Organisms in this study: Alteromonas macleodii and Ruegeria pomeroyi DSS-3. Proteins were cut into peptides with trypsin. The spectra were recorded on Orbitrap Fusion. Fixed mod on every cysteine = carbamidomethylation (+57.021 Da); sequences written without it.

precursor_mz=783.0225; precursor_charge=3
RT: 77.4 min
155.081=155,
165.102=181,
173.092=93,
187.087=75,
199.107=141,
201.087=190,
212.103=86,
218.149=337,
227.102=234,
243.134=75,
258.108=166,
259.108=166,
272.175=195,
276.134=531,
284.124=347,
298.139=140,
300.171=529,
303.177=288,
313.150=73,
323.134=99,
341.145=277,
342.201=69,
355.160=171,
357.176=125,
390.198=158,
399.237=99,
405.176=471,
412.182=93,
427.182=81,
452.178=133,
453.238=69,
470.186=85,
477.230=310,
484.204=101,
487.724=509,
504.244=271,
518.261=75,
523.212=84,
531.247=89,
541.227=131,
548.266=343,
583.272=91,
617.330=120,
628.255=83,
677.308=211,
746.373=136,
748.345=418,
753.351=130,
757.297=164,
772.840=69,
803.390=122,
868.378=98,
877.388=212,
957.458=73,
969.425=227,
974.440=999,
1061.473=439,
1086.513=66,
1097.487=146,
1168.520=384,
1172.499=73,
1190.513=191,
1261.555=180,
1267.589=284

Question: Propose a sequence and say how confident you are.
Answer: FQEVLEGPGEAESPEAEASGDAK
Estimated confidence: 99%

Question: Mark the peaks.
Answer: 155.081 -> int GP, 173.092 -> int EA-CO, 187.087 -> y4-NH3^2+, 199.107 -> int PE-CO, 201.087 -> int EA, 212.103 -> int GPG, 218.149 -> y2, 227.102 -> int PE, 243.134 -> int LE, 258.108 -> int QE, 259.108 -> b2-NH3, 276.134 -> b2, 284.124 -> int EGP, 298.139 -> int PEA, 341.145 -> int EGPG, 342.201 -> int EVL, 355.160 -> int PGEA, 357.176 -> int QEV, 390.198 -> y4, 405.176 -> b3, 427.182 -> int PEAE, 477.230 -> y5, 484.204 -> int PGEAE, 487.724 -> y10^2+, 504.244 -> b4, 548.266 -> y6, 617.330 -> b5, 677.308 -> y7, 746.373 -> b6, 748.345 -> y8, 772.840 -> y16^2+, 803.390 -> b7, 877.388 -> y9, 957.458 -> b9, 974.440 -> y10, 1061.473 -> y11, 1086.513 -> b10, 1172.499 -> y12-H2O, 1190.513 -> y12, 1261.555 -> y13
Looks chimeric with: LWVAQTDYTADQR (2+), giving 300.171 -> b2, 303.177 -> y2, 399.237 -> b3, 753.351 -> y6, 868.378 -> y7, 969.425 -> y8, 1097.487 -> y9, 1168.520 -> y10, 1267.589 -> y11